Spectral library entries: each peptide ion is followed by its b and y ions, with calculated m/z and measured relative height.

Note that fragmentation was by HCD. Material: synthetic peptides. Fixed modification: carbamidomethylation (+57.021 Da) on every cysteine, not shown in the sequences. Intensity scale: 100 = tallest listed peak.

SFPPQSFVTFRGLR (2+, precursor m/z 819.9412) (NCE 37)
1307.722 <11> "y11"
1082.611 <3> "y9"
776.425 <6> "y13^2"
749.442 <2> "y6"
702.891 <100> "y12^2"
654.365 <33> "y11^2"
605.838 <2> "y10^2"
345.224 <6> "y3"
332.160 <2> "b3"
235.108 <10> "b2"
175.119 <23> "y1"

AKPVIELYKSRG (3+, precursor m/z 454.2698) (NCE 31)
1064.610 <4> "y9"
965.541 <27> "y8"
852.457 <21> "y7"
723.415 <15> "y6"
610.331 <19> "y5"
581.335 <100> "y10^2"
532.809 <14> "y9^2"
483.274 <26> "y8^2"
447.267 <11> "y4"
426.732 <4> "y7^2"
362.211 <4> "y6^2"
319.172 <7> "y3"
305.669 <1> "y5^2"
200.139 <16> "b2"

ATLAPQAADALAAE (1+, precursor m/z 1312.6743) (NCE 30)
1094.584 <20> "b12"
1023.547 <29> "b11"
956.468 <100> "y10"
910.463 <75> "b10"
839.426 <43> "b9"
724.399 <31> "b8"
653.362 <61> "b7"
582.325 <29> "b6"
454.266 <18> "b5"
357.213 <59> "b4"
286.176 <27> "b3"

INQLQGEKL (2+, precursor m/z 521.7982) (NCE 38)
929.505 <73> "y8"
911.495 <6> "b8"
815.462 <32> "y7"
687.404 <71> "y6"
574.320 <50> "y5"
469.277 <7> "b4"
446.261 <87> "y4"
408.235 <3> "y7^2"
389.239 <12> "y3"
356.193 <86> "b3"
260.197 <100> "y2"
228.134 <68> "b2"
132.102 <11> "y1"

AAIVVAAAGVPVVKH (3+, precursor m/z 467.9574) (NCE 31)
1047.631 <4> "y11"
948.562 <23> "y10"
877.525 <20> "y9"
806.488 <23> "y8"
735.451 <30> "y7"
724.435 <3> "b9"
678.430 <4> "y6"
667.414 <1> "b8"
630.395 <5> "y13^2"
596.377 <5> "b7"
579.361 <100> "y5"
573.853 <15> "y12^2"
525.340 <8> "b6"
524.319 <29> "y11^2"
482.309 <6> "y4"
474.785 <23> "y10^2"
454.302 <8> "b5"
439.266 <14> "y9^2"
403.748 <8> "y8^2"
383.240 <12> "y3"
368.229 <3> "y7^2"
355.234 <16> "b4"
290.184 <48> "y5^2"
284.172 <18> "y2"
256.166 <40> "b3"
156.077 <32> "y1"
143.081 <26> "b2"

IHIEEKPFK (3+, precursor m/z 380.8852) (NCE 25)
890.498 <4> "y7"
777.414 <14> "y6"
750.414 <1> "b6"
648.372 <8> "y5"
622.320 <8> "b5"
519.329 <5> "y4"
514.282 <100> "y8^2"
497.771 <6> "b8^2"
493.277 <16> "b4"
445.753 <47> "y7^2"
424.237 <2> "b7^2"
391.234 <63> "y3"
389.211 <3> "y6^2"
375.711 <2> "b6^2"
364.234 <17> "b3"
324.689 <15> "y5^2"
294.181 <13> "y2"
260.168 <4> "y4^2"
251.150 <75> "b2"
196.121 <16> "y3^2"
147.113 <18> "y1"

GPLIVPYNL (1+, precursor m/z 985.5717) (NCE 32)
740.434 <2> "b7"
605.329 <21> "y5"
577.371 <2> "b6"
506.261 <100> "y4"
480.318 <23> "b5"
409.208 <9> "y3"
381.250 <37> "b4"
268.166 <45> "b3"
246.145 <25> "y2"
155.081 <10> "b2"

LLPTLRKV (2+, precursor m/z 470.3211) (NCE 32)
826.551 <1> "y7"
713.467 <100> "y6"
616.414 <28> "y5"
515.366 <12> "y4"
413.779 <4> "y7^2"
402.282 <2> "y3"
357.237 <100> "y6^2"
308.711 <1> "y5^2"
246.181 <1> "y2"
227.175 <10> "b2"
118.086 <1> "y1"

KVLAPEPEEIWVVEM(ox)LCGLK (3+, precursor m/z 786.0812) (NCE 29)
1490.825 <4> "b13"
1391.757 <15> "b12"
1292.688 <23> "b11"
1250.627 <27> "y10"
1106.609 <79> "b10"
1064.548 <48> "y9"
993.525 <51> "b9"
965.479 <100> "y8"
866.411 <59> "y7"
864.483 <9> "b8"
859.928 <3> "y14^2"
737.368 <29> "y6"
696.382 <15> "b12^2"
682.359 <7> "y11^2"
646.848 <25> "b11^2"
638.387 <22> "b6"
625.817 <9> "y10^2"
590.333 <15> "y5"
553.808 <9> "b10^2"
497.266 <14> "b9^2"
483.243 <9> "y8^2"
477.249 <31> "y4"
412.292 <26> "b4"
341.255 <10> "b3"
317.218 <27> "y3"
260.197 <6> "y2"
228.171 <3> "b2"
147.113 <30> "y1"

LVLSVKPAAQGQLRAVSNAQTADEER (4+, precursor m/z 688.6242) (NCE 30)
1056.525 <38> "y20^2"
1016.587 <9> "b20^2"
952.557 <28> "b19^2"
936.962 <4> "y17^2"
919.412 <7> "y8"
917.039 <50> "b18^2"
880.135 <4> "y25^3"
872.932 <10> "y16^2"
860.017 <11> "b17^2"
848.374 <19> "y7"
816.501 <8> "b16^2"
809.418 <9> "y23^3"
747.384 <12> "y21^3"
720.316 <100> "y6"
711.743 <6> "b21^3"
704.686 <4> "y20^3"
635.374 <6> "b19^3"
619.268 <53> "y5"
548.231 <45> "y4"
512.344 <2> "b5"
433.204 <19> "y3"
413.276 <4> "b4"
360.662 <2> "y6^2"
326.244 <6> "b3"
304.162 <15> "y2"
213.160 <66> "b2"
175.119 <17> "y1"

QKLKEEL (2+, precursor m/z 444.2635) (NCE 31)
759.461 <54> "y6"
756.425 <30> "b6"
631.366 <100> "y5"
627.382 <19> "b5"
518.282 <68> "y4"
390.187 <9> "y3"
380.234 <63> "y6^2"
378.716 <36> "b6^2"
370.245 <53> "b3"
314.195 <11> "b5^2"
261.145 <9> "y2"
257.161 <17> "b2"
132.102 <82> "y1"

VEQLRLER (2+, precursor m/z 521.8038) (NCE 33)
943.532 <5> "y7"
868.489 <79> "b7"
814.489 <4> "y6"
739.446 <8> "b6"
686.431 <4> "y5"
626.362 <19> "b5"
472.270 <21> "y7^2"
470.261 <4> "b4"
417.246 <23> "y3"
407.748 <97> "y6^2"
357.177 <19> "b3"
343.719 <8> "y5^2"
304.162 <14> "y2"
287.177 <2> "y4^2"
229.118 <33> "b2"
175.119 <100> "y1"